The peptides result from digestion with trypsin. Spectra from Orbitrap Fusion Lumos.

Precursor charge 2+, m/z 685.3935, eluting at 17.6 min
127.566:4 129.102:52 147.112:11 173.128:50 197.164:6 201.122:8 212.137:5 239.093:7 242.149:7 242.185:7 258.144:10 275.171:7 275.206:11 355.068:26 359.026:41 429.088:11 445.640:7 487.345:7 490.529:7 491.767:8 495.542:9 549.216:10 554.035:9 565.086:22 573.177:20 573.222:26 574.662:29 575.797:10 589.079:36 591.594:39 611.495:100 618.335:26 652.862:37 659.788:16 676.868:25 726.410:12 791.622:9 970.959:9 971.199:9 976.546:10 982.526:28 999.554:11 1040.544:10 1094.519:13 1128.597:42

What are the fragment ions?
129.102 y1-H2O, 147.112 y1, 242.185 b2, 258.144 y2-NH3, 275.171 y2, 491.767 b8^2, 726.410 b6, 982.526 b8, 999.554 y8, 1128.597 y9

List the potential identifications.
KIEQNIQQLQK
Match confidence: 0.99